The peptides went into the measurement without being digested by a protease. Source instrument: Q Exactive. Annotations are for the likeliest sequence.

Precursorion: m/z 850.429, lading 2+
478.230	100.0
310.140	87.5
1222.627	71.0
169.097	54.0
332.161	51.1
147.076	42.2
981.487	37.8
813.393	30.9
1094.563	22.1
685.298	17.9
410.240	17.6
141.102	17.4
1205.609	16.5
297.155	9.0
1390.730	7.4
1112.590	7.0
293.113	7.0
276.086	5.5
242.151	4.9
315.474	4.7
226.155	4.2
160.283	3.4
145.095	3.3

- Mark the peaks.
  int(PA-CO) (141.10), y1 (147.08), int(PA) (169.10), b2 (226.16), int(LQ) (242.15), y2-NH3 (293.11), int(QPA) (297.16), y2 (310.14), int(YPA) (332.16), int(PALQ) (410.24), y4 (478.23), int(PFGYGY) (685.30), b7 (813.39), b9 (981.49), b10 (1094.56), b11-NH3 (1205.61), b11 (1222.63)

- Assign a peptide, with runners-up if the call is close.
  #1 KPFGYGYPALQPAYQ (confidence 99%)

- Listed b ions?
  b2, b7, b9, b10 and b11.